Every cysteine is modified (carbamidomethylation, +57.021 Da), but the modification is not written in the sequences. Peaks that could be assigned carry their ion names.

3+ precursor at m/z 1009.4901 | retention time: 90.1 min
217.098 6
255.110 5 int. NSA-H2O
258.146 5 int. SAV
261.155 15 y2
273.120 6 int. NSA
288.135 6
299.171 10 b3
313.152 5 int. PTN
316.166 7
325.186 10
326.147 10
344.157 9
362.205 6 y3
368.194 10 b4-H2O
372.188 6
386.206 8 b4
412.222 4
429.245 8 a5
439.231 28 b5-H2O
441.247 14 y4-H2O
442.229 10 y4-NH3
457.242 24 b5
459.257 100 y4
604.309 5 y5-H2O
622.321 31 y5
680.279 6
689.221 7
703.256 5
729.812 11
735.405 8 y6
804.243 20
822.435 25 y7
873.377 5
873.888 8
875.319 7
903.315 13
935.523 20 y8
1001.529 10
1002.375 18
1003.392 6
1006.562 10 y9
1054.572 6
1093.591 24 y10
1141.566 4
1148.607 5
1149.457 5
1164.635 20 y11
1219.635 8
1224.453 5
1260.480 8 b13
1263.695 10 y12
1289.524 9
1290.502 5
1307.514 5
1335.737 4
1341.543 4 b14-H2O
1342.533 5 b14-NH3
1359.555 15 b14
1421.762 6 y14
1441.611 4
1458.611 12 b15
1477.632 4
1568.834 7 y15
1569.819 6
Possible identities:
  AINSAPSDGGCDDVVFSAVASALSLYPTNK (confidence 0.99)
Calculated mass: 3025.4339 Da
Error: +4.8 ppm
Matched intensity: 65%
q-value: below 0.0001
Neutral mass: 3025.448 Da
Order not fixed by the main ion series: A1-N3, P6-D13, S17-A18, N29-K30

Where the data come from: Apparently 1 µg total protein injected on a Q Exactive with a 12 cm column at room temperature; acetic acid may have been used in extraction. Proteins were cut into peptides with trypsin. Acquired with HCD fragmentation.